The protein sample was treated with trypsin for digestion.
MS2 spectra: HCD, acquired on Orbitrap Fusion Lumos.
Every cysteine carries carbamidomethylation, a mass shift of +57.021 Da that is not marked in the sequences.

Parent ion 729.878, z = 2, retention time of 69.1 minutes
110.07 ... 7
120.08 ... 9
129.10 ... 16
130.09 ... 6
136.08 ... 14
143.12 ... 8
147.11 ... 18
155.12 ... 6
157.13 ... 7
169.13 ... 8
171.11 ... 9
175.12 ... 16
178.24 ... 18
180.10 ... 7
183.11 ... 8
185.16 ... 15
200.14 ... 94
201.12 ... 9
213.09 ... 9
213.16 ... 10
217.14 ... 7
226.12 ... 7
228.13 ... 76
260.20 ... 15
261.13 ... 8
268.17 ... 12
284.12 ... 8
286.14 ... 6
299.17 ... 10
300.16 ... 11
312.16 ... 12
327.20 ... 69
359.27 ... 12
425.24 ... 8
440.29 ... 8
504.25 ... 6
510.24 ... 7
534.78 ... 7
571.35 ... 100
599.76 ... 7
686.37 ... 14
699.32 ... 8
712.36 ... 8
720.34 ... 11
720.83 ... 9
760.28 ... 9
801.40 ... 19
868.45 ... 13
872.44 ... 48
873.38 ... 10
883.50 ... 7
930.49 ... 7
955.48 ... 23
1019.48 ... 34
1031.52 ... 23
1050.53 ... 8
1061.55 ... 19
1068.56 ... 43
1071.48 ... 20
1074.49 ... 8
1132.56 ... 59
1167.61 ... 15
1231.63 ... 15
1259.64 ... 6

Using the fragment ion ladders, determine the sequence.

Precursor m/z 729.878, charge 2+, neutral mass 1457.741 Da.

y series, read from the C-terminus, starting from water plus a proton (19.018):
y1 147.11: +128.09 = K
y2 260.20: +113.09 = L/I
y3 359.27: +99.07 = V
y5 571.35: +212.08 = maybe D + P; order not shown
y6 686.37: +115.02 = D
y7 801.40: +115.03 = D
y8 872.44: +71.04 = A
y9 1019.48: +147.04 = M(+15.99)
y10 1132.56: +113.08 = L/I
y11 1231.63: +99.07 = V
What is left from the last y ion to MH+: 227.12 = maybe A + R, or L/I + N, or Q + V; order not shown

Series: b; read from: N-terminus; start: a proton (1.007):
b2 228.13: +227.12 = maybe A + R, or L/I + N, or Q + V; order not shown
b3 327.20: +99.07 = V
b4 440.29: +113.09 = L/I

That gives (227.12 Da)VLM(ox)ADD(212.08 Da)VLK; these steps do not settle the rest. Read L as L or I.

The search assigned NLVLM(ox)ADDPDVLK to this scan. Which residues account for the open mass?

Gap 227.12 -> NL (227.127)
Gap 212.08 -> PD (212.080)
Whole peptide: calculated 1457.744 Da, measured 1457.741.

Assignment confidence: near certain, 99%
Peak labels: y1 at 147.11, y2 at 260.20, y3 at 359.27, y5 at 571.35, y6 at 686.37, y7 at 801.40, y8 at 872.44, y9 at 1019.48, y9(2+) at 510.24, y10 at 1132.56, y11 at 1231.63, b2 at 228.13, b3 at 327.20, b4 at 440.29, y1-H2O at 129.10, y1-NH3 at 130.09, y9-CH4SO at 955.48, y10-CH4SO at 1068.56, a2 at 200.14, int. LV-CO at 185.16, int. DP at 213.09, int. LV at 213.16, int. LM(ox) at 261.13, int. PDV at 312.16, int. PDVL at 425.24